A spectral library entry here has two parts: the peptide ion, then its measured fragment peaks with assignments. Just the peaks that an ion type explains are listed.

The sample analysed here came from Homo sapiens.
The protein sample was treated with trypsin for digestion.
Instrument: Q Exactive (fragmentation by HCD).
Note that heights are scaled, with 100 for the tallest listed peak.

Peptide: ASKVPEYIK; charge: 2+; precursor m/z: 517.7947
[129.10, 100](y1-H2O) [130.09, 13](y1-NH3) [131.08, 7](a2) [136.08, 12](immonium Y) [147.11, 19](y1)
[159.08, 5](b2) [169.13, 4](internal VP-CO) [197.13, 3](internal VP) [198.12, 4](internal SK-H2O) [199.11, 9](internal PE-CO)
[216.13, 14](internal SK) [227.10, 32](internal PE) [228.17, 2](internal KV) [260.20, 6](y2) [265.12, 2](internal EY-CO)
[269.16, 4](b3-H2O) [287.17, 7](b3) [293.11, 2](internal EY) [297.19, 2](internal SKV-H2O) [315.20, 3](internal SKV)
[326.17, 2](internal VPE) [358.24, 2](a4) [368.23, 9](b4-H2O) [386.24, 18](b4) [390.16, 27](internal PEY)
[423.26, 8](y3) [438.76, 7](y7²⁺) [482.28, 4](y8²⁺) [503.25, 6](internal PEYI) [508.79, 4](precursor-H2O²⁺)
[552.30, 2](y4) [612.33, 2](b6) [649.35, 49](y5) [748.42, 16](y6) [775.40, 3](b7)
[876.52, 4](y7) [888.48, 2](b8)
Posterior probability: 0.99

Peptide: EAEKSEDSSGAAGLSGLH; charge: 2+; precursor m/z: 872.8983
[110.07, 51](immonium H) [129.07, 2](internal GA) [156.08, 100](y1) [171.11, 4](internal GL) [173.09, 13](a2)
[183.08, 10](b2-H2O) [201.09, 11](b2) [240.13, 26](internal EK-H2O) [258.14, 5](internal EK) [269.16, 8](y2)
[312.12, 2](b3-H2O) [326.18, 9](y3) [330.13, 3](b3) [332.11, 2](internal SED) [395.20, 3](y4-H2O)
[413.21, 16](y4) [526.29, 4](y5) [527.25, 3](b5-H2O) [545.26, 5](b5) [583.32, 9](y6)
[654.36, 7](y7) [656.29, 2](b6-H2O) [674.30, 3](b6) [708.34, 6](y15²⁺) [725.40, 2](y8)
[771.32, 3](b7-H2O) [772.86, 3](y16²⁺) [782.42, 6](y9) [789.33, 5](b7) [863.90, 34](precursor-H2O²⁺)
[869.44, 4](y10) [956.48, 9](y11) [963.39, 2](b9) [1071.51, 7](y12) [1091.45, 2](b11)
[1200.54, 7](y13) [1269.58, 3](y14-H2O) [1287.57, 15](y14) [1589.74, 3](b17)
Posterior probability: 0.99

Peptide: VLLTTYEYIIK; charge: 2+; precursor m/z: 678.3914
[129.10, 15](y1-H2O) [130.09, 13](y1-NH3) [136.08, 49](immonium Y) [147.11, 24](y1) [185.16, 100](a2)
[187.14, 6](internal LT-CO) [197.13, 11](internal LT-H2O) [213.16, 94](b2) [215.14, 12](internal LT) [237.12, 10](internal TY-CO)
[260.20, 14](y2) [265.12, 16](internal TY) [293.11, 20](internal YE) [326.24, 15](b3) [394.16, 6](internal TYE)
[456.18, 7](internal YEY) [495.21, 6](internal TTYE) [536.34, 7](y4) [572.33, 9](y9²⁺) [619.85, 6](y10-H2O²⁺)
[665.38, 10](y5) [669.39, 17](precursor-H2O²⁺) [828.45, 18](y6) [929.49, 28](y7) [1030.54, 49](y8)
[1143.62, 52](y9) [1256.71, 6](y10)
Posterior probability: 0.99